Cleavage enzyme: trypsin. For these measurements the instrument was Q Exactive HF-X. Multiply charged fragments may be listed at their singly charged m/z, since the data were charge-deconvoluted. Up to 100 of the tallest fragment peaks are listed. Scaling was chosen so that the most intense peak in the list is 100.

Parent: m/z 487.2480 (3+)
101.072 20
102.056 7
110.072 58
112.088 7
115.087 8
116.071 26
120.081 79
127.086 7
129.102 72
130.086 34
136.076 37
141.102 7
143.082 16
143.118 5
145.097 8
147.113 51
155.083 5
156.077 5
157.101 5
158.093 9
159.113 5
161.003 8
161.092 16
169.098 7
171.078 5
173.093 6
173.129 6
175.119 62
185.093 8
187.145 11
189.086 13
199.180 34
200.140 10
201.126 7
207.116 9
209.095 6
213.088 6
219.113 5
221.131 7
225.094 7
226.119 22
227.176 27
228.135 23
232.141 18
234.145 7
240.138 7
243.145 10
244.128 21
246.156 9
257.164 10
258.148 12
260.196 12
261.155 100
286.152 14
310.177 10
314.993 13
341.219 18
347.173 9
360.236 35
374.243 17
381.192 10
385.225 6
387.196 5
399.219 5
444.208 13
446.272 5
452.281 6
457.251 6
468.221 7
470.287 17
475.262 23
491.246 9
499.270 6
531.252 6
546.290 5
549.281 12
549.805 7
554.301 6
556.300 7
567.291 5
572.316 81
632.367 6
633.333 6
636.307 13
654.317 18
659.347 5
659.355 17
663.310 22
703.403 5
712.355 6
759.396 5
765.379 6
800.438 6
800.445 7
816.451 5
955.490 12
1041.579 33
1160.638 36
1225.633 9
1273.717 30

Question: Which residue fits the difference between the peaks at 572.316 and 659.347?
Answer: The peaks are 87.031 apart, matching serine (S) with residue mass 87.032.

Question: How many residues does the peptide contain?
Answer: It contains 14 residues.

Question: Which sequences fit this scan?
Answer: GSVHSVSFSPDGRK
Estimated confidence: 99%

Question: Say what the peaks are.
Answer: 110.072 Imm-H; 112.088 Imm-R-NH3; 120.081 Imm-F; 129.102 y1-H2O; 130.086 y1-NH3; 147.113 y1; 226.119 b3-H2O; 244.128 b3; 360.236 y3; 381.192 b4; 457.251 y4-H2O; 468.221 b5; 475.262 y4; 549.281 b6-H2O; 554.301 y5-H2O; 567.291 b6; 572.316 y5; 636.307 b7-H2O; 654.317 b7; 659.347 y6

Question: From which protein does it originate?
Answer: Periodic tryptophan protein 2 homolog (Pwp2, D3ZV54), residues 97 to 110 (not unique: other genes encoding it, 1).

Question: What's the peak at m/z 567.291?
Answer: The peak at m/z 567.291 is b6: the first 6 residues (GSVHSV), charge 1+.

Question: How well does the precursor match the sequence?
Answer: The calculated m/z is 487.2478, so the error is +0.4 ppm.